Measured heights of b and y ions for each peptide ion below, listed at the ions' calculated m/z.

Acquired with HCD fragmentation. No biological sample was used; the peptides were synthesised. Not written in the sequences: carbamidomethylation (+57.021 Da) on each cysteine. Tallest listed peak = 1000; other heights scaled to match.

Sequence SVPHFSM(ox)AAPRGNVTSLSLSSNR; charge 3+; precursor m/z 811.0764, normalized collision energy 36
175.119 214 <y1>
187.108 179 <b2>
289.162 36 <y2>
421.219 71 <b4>
463.226 107 <y4>
568.288 71 <b5>
576.310 143 <y5>
663.342 214 <y6>
744.400 286 <y14 2+>
776.426 143 <y7>
779.918 428 <y15 2+>
815.437 607 <y16 2+>
863.458 250 <y8>
888.955 143 <y17 2+>
932.471 571 <y18 2+>
964.506 179 <y9>
1006.005 1000 <y19 2+>
1074.534 179 <y20 2+>
1123.061 36 <y21 2+>
1234.639 143 <y12>

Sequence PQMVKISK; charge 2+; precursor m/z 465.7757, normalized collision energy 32
147.113 240 <y1>
226.119 1000 <b2>
234.145 500 <y2>
347.229 250 <y3>
349.207 20 <b6 2+>
357.159 330 <b3>
392.723 30 <b7 2+>
417.249 60 <y7 2+>
456.228 240 <b4>
475.324 270 <y4>
574.392 250 <y5>
584.323 120 <b5>
697.407 90 <b6>
705.433 890 <y6>
784.439 50 <b7>
833.491 390 <y7>

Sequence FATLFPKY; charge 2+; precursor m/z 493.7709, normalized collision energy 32
182.081 140 <y1>
219.113 340 <b2>
310.176 240 <y2>
320.160 120 <b3>
407.229 1000 <y3>
433.245 20 <b4>
554.297 410 <y4>
580.313 20 <b5>
667.381 70 <y5>
768.429 220 <y6>
839.466 140 <y7>

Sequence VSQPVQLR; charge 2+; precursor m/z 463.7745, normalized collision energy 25
175.119 20 <y1>
187.108 50 <b2>
288.203 40 <y2>
306.695 80 <y5 2+>
315.166 20 <b3>
370.724 30 <y6 2+>
414.240 20 <y7 2+>
416.262 50 <y3>
515.330 30 <y4>
612.383 1000 <y5>
740.441 100 <y6>
827.473 80 <y7>

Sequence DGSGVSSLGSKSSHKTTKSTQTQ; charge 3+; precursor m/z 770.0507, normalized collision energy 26
147.076 80 <y1>
173.056 20 <b2>
248.124 100 <y2>
260.088 50 <b3>
317.109 120 <b4>
416.178 140 <b5>
503.210 30 <b6>
511.777 30 <y9 2+>
564.262 20 <y5>
580.307 30 <y10 2+>
643.802 40 <b14 2+>
667.339 40 <y12 2+>
703.326 30 <b8>
707.850 120 <b15 2+>
731.386 30 <y13 2+>
758.374 220 <b16 2+>
760.347 20 <b9>
774.902 50 <y14 2+>
793.405 30 <y7>
803.413 300 <y15 2+>
859.955 140 <y16 2+>
894.453 120 <y8>
903.471 260 <y17 2+>
916.461 10 <b19 2+>
946.987 1000 <y18 2+>
975.474 20 <b11>
996.521 100 <y19 2+>
1022.548 50 <y9>
1025.032 140 <y20 2+>
1031.014 100 <b21 2+>
1068.548 20 <y21 2+>
1081.538 100 <b22 2+>

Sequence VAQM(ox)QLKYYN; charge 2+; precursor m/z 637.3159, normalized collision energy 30
133.061 1000 <y1>
171.113 380 <b2>
296.124 650 <y2>
299.171 290 <b3>
408.226 90 <b7 2+>
446.207 240 <b4>
459.187 150 <y3>
488.234 100 <y7 2+>
489.758 150 <b8 2+>
552.263 190 <y8 2+>
574.265 220 <b5>
587.282 560 <y4>
587.782 120 <y9 2+>
687.349 340 <b6>
700.366 360 <y5>
815.444 230 <b7>
828.425 250 <y6>
975.460 500 <y7>
978.508 540 <b8>
1103.519 90 <y8>
1141.571 120 <b9>
1174.556 70 <y9>

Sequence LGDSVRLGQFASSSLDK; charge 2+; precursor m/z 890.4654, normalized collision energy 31
147.113 640 <y1>
171.113 60 <b2>
262.140 1000 <y2>
286.140 80 <b3>
373.172 60 <b4>
375.224 330 <y3>
462.256 360 <y4>
463.756 60 <b9 2+>
472.240 20 <b5>
537.291 120 <b10 2+>
549.288 300 <y5>
572.809 160 <b11 2+>
616.325 110 <b12 2+>
628.341 240 <b6>
636.320 350 <y6>
654.849 50 <y12 2+>
703.357 30 <b14 2+>
704.383 70 <y13 2+>
707.357 170 <y7>
741.425 120 <b7>
747.899 660 <y14 2+>
798.447 110 <b8>
805.413 80 <y15 2+>
817.413 80 <b16 2+>
833.923 180 <y16 2+>
854.425 140 <y8>
926.505 370 <b9>
982.484 30 <y9>
1039.505 140 <y10>
1073.574 280 <b10>
1144.611 430 <b11>
1152.589 110 <y11>
1231.643 260 <b12>
1308.691 60 <y12>
1318.675 170 <b13>
1405.707 310 <b14>
1518.791 280 <b15>
1633.818 470 <b16>